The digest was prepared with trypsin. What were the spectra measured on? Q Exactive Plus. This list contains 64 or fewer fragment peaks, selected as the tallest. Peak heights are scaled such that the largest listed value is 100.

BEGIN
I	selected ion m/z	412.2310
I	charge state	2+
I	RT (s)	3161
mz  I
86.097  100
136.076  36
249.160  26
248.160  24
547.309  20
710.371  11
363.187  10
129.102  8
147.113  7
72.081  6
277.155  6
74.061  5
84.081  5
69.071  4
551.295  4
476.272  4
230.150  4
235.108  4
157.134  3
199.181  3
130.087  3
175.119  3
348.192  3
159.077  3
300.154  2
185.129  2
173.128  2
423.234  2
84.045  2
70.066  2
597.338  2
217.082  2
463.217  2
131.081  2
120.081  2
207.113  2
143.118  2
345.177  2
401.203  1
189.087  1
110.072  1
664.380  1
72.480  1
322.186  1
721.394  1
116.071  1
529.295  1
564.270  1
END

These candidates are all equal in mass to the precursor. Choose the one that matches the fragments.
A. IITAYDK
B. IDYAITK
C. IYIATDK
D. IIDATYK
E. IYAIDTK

E, which is IYAIDTK.

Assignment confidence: 99%
Interpreted peaks: T immonium = 74.06; K-NH3 immonium = 84.08; L/I immonium = 86.10; y1-H2O = 129.10; y1-NH3 = 130.09; Y immonium = 136.08; y1 = 147.11; internal-AI-CO = 157.13; internal-AI = 185.13; internal-DT-CO = 189.09; internal-YA-CO = 207.11; internal-DT = 217.08; y2-H2O = 230.15; internal-YA = 235.11; y2 = 248.16; a2 = 249.16; b2 = 277.16; internal-AID = 300.15; y3-H2O = 345.18; b3 = 348.19; y3 = 363.19; internal-AIDT = 401.20; internal-YAID = 463.22; y4 = 476.27; y5-H2O = 529.30; y5 = 547.31; y6 = 710.37
Likely co-fragmented peptide: TGLQTFR, 2+, precursor 411.73. Ions: b2 = 159.08; y1 = 175.12; y2 = 322.19; y3 = 423.23; y4 = 551.30; y5 = 664.38; y6 = 721.39